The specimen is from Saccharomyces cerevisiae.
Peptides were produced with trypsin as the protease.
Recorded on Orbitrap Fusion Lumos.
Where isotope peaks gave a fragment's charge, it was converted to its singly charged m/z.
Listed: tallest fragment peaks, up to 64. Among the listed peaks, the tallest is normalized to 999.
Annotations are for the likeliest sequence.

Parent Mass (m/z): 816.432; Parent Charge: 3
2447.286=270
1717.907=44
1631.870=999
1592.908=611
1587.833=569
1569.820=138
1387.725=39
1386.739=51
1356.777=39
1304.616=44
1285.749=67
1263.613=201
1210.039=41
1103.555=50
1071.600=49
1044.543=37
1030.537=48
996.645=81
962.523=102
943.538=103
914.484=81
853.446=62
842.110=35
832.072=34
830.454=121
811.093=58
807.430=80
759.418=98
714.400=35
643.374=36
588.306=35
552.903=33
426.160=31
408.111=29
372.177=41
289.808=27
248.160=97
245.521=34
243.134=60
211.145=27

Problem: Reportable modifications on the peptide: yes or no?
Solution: Modifications to report: none.

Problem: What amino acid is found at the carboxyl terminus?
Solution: Lysine (K).

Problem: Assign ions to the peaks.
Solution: y_14-NH3 (1587.833); precursor (2447.286); b_11 (1263.613); y_7 (830.454); y_8 (943.538); y_6 (759.418); y_2 (248.160); b_8 (914.484); y_15^2 (853.446); y_12 (1386.739); y_19^2 (1103.555); y_9 (1071.600); internal LEE (372.177)

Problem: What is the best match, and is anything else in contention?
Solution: {"KLEELETAFSDLQLAHNFLTK": "99%"}

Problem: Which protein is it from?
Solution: Protein PEA2 (PEA2, P40091), residues 244 to 264.